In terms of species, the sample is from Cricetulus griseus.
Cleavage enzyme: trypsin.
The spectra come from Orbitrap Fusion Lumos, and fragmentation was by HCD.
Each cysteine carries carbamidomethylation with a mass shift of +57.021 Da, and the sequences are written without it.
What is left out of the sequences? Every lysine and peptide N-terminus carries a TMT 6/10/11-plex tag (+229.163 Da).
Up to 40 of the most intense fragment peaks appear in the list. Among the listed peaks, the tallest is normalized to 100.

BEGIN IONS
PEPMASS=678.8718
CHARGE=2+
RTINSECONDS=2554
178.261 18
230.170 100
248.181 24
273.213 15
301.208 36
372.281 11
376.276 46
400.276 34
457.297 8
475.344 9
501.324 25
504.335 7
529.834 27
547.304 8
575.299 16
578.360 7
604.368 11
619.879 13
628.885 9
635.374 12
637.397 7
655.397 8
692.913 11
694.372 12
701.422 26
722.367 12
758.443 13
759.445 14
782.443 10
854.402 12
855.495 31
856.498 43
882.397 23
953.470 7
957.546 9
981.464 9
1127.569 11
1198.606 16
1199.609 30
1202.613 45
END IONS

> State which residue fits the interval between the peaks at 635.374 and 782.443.
That is a gap of 147.069, so it matches phenylalanine (F) (residue mass 147.068).

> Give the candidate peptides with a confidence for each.
#1 GSSNFCVK (confident, 99%)

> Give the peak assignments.
- 376.276: y1
- 475.344: y2
- 635.374: y3
- 782.443: y4
- 575.299: b4
- 722.367: b5
- 882.397: b6
- 981.464: b7
- 547.304: a4
- 694.372: a5
- 854.402: a6
- 953.470: a7
- 230.170: cleaved tag
Probable second peptide in the scan: AVTPGPPMK [z=2] - b2 400.276, b3 501.324, y3 604.368, b5 655.397, y4 701.422, y5 758.443, y6 855.495